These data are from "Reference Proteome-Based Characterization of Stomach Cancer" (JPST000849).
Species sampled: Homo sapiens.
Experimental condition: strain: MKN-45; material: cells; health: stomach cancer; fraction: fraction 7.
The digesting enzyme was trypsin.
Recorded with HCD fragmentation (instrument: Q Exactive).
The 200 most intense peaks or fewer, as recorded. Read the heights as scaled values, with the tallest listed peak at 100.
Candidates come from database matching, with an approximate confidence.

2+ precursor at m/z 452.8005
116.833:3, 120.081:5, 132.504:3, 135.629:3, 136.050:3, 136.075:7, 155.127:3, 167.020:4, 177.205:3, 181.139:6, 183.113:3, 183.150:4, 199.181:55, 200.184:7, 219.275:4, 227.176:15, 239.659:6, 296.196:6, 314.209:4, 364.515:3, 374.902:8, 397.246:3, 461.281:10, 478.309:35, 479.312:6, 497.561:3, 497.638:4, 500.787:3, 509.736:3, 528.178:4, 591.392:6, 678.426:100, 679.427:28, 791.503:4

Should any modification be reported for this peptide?
Yes, the peptide is modified: a heavy SILAC label on R8.

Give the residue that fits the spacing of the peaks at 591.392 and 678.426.
Here the gap is 87.034, a match for serine (S) with its residue mass of 87.032.

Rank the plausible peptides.
LISLPLSR(+6)
Posterior probability: 0.99

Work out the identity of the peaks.
y1 (181.139) | a2 (199.181) | a2 iso1 (200.184) | b2 (227.176) | y4 2+ (239.659) | y5 2+ (296.196) | b3 (314.209) | y4-NH3 (461.281) | y4 (478.309) | y4 iso1 (479.312) | y5 (591.392) | y6 (678.426) | y6 iso1 (679.427) | y7 (791.503)

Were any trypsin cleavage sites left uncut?
None.

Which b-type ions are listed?
b2 and b3.

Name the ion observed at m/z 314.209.
mz=314.209; ion=b3; description=the first 3 residues (LIS), charge 1+